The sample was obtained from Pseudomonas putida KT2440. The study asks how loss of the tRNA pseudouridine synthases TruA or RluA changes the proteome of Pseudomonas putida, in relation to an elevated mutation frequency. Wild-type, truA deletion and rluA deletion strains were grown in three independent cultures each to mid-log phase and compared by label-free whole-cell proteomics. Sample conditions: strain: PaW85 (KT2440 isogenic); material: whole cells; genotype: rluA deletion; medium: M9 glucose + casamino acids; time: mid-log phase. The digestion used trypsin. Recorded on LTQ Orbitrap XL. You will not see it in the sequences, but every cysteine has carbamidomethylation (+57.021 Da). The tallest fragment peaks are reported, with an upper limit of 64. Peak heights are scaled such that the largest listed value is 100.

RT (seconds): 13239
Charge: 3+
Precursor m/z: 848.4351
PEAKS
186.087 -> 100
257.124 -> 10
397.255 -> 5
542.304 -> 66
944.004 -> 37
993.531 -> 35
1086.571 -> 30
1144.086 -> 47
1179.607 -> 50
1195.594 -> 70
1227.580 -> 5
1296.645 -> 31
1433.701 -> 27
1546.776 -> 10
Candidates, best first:
  GQADWVNLLLHTPESDELQHLK	strong, 90%
Modified residues: none
Formula: C113H175N31O36
Bond coverage: 10 of 21
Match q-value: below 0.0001
Protein match: Uncharacterized protein (PP_4562, Q88EA4)
Residues: 50-71
Observed mass: 2542.283 Da
Stretches of unproven order: G1-Q2, N7-L9, P13-Q19, H20-K22
Marked peaks:
b_2 186.087
b_3 257.124
y_3 397.255
y_16++ 944.004
y_17++ 993.531
y_18++ 1086.571
y_19++ 1144.086
y_20++ 1179.607
y_10 1195.594
y_11 1296.645
y_12 1433.701
y_13 1546.776